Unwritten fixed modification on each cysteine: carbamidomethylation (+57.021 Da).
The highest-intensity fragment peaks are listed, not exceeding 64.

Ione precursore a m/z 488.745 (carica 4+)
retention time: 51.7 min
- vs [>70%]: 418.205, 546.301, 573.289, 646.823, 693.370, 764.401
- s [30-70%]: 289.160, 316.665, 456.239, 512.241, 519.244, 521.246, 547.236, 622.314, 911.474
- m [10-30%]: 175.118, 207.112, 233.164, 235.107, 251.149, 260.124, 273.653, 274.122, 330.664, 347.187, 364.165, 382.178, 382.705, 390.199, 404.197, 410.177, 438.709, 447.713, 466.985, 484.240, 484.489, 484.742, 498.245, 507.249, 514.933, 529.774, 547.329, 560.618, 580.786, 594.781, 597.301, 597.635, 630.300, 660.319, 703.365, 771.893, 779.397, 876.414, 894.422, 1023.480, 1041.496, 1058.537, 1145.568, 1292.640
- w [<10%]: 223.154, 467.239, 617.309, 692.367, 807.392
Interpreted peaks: 175.118 (y1 +R), 289.160 (y2 +N), 418.205 (y3 +E), 546.301 (y4 +K), 273.653 (y4++), 693.370 (y5 +F), 347.187 (y5++), 764.401 (y6 +A), 382.705 (y6++), 911.474 (y7 +F), 456.239 (y7++), 1058.537 (y8 +F), 529.774 (y8++), 1145.568 (y9 +S), 573.289 (y9++), 1292.640 (y10 +F), 646.823 (y10++), 703.365 (y11++ +I), 771.893 (y12++ +H), 514.933 (y12+++), 560.618 (y13+++ +H), 622.314 (y15+++ +GQ), 466.985 (y15++++), 410.177 (b4), 547.236 (b5 +H), 274.122 (b5++), 660.319 (b6 +I), 330.664 (b6++), 807.392 (b7 +F), 404.197 (b7++), 894.422 (b8 +S), 447.713 (b8++), 1041.496 (b9 +F), 521.246 (b9++), 594.781 (b10++ +F), 630.300 (b11++ +A), 876.414 (b8-H2O), 438.709 (b8-H2O++), 1023.480 (b9-H2O), 512.241 (b9-H2O++), 519.244 (a5), 779.397 (a7), 484.240 (precursor-H2O++++), 484.489 (precursor-NH3++++), 207.112 (int(FS-CO)), 223.154 (int(HI-CO)), 235.107 (int(FS)), 251.149 (int(HI)), 364.165 (int(FSF-H2O)), 382.178 (int(FSF)), 467.239 (y15++++ M+1), 484.742 (precursor-NH3++++ M+1)
Proposed peptide: SGQHHIFSFFAFKENR
Assignment confidence: very high, 99%
Modifications: none
Molecular formula: C91H126N26O23
Theoretical neutral mass: 1950.9489 Da
Matched intensity: 88%
Taxon: Mus musculus
Observed mass: 1950.951 Da
Residues the ladder does not order: G2-Q3

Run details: Source organism: Mus musculus. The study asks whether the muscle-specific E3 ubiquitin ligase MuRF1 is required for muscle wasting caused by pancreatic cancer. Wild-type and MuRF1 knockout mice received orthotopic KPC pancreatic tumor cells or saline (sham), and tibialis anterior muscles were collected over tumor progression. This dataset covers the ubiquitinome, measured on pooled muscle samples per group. Conditions of this sample: material: tibialis anterior muscle (pooled); extract: diGly (K-ε-GG) ubiquitin remnant peptide enrichment. Digestion of the proteins employed trypsin. Run on Orbitrap Fusion Lumos, fragmented with HCD.